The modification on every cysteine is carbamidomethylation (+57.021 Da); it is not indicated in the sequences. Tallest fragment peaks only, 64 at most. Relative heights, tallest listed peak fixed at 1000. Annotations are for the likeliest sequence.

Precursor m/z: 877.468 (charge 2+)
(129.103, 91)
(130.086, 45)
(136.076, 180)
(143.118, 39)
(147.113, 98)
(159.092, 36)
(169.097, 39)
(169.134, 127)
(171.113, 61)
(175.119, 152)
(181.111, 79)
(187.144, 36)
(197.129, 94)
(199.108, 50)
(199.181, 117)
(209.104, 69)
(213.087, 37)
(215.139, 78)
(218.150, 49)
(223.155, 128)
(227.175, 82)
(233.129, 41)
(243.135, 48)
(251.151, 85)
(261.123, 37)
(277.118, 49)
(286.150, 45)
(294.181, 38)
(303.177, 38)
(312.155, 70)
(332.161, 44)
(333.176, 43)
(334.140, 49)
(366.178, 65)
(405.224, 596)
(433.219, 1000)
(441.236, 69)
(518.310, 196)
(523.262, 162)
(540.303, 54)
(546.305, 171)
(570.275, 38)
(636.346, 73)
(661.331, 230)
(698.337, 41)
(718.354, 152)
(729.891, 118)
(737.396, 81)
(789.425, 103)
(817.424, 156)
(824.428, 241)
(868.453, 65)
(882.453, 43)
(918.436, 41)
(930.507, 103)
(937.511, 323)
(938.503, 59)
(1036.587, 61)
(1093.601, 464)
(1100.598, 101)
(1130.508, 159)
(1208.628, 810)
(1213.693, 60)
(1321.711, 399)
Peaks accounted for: 175.12 -> y1 | 303.18 -> y2 | 523.26 -> y4 | 636.35 -> y5 | 737.40 -> y6 | 824.43 -> y7 | 937.51 -> y8 | 1036.59 -> y9 | 1093.60 -> y10 | 1208.63 -> y11 | 1321.71 -> y12 | 729.89 -> y13++ | 433.22 -> b4 | 546.31 -> b5 | 661.33 -> b6 | 718.35 -> b7 | 817.42 -> b8 | 930.51 -> b9 | 286.15 -> y2-NH3 | 197.13 -> a2 | 405.22 -> a4 | 518.31 -> a5 | 789.43 -> a8 | 868.45 -> p-H2O++ | 143.12 -> IG-CO internal | 171.11 -> IG internal | 187.14 -> TI-CO internal | 209.10 -> AH internal | 215.14 -> TI internal | 223.16 -> HI-CO internal | 251.15 -> HI internal | 366.18 -> HID internal | 136.08 -> immonium Y
Plausible peptides: {"[-17.0265]-QLAHIDGVLSTIGYQR": "99%"}
Modifications: cyclisation to pyroglutamate on the N-terminus
Molecular formula: C78H124N22O24
Monoisotopic mass: 1752.9159 Da
Explained intensity: 77%
Backbone bonds with an ion: 12 of 15
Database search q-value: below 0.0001
From protein: Charged multivesicular body protein 4b (vps-32.1, Q18886)
Location: 75-90
Protein's organism: Caenorhabditis elegans
Measured neutral mass: 1752.921 Da
Order not fixed by the main ion series: Q1-A3, G13-Y14

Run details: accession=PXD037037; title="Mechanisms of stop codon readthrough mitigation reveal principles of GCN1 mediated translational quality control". The study's record names Caenorhabditis elegans and Homo sapiens. The protein sample was treated with trypsin for digestion. For these measurements the instrument was Q Exactive HF and fragmentation was done by HCD.